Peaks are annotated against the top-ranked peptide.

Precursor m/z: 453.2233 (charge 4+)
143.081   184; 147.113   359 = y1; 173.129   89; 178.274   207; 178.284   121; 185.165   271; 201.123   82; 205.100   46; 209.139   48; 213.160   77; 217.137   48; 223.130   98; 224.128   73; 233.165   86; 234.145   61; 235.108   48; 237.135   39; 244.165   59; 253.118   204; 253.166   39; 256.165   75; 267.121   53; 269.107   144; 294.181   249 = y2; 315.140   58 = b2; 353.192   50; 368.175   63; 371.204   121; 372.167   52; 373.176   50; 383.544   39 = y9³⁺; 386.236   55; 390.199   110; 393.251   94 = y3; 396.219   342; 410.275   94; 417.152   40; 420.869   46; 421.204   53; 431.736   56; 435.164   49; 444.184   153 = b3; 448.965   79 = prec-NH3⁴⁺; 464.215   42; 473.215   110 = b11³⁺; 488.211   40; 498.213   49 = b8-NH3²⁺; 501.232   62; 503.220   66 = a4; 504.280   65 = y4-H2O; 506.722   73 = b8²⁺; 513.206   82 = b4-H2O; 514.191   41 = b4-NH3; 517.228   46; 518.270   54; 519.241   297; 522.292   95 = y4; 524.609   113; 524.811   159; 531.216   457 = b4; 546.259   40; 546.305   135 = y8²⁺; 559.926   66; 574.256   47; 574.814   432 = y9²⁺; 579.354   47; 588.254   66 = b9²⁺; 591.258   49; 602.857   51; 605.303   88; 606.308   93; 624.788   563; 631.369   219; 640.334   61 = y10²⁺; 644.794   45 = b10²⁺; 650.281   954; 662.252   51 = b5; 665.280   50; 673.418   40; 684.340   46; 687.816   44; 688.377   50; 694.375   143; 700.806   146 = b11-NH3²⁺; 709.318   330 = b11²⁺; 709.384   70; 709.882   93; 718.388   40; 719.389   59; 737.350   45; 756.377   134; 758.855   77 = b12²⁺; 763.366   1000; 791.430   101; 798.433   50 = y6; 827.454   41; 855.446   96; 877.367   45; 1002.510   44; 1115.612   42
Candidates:
- (carb)-DRESMGHRYIEVFK (more likely than not, 80%)
Measured neutral mass: 1808.864 Da

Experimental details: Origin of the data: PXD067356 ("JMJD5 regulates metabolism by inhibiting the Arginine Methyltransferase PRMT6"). The study covers Homo sapiens and Mus musculus. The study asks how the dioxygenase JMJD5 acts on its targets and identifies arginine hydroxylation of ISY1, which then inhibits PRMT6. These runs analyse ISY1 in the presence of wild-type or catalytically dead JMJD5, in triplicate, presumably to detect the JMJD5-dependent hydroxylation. Sample details: genotype: JMJD5 wild type. For digestion, trypsin was used. The fragmentation method was HCD, and the measurements were made on Orbitrap Fusion Lumos.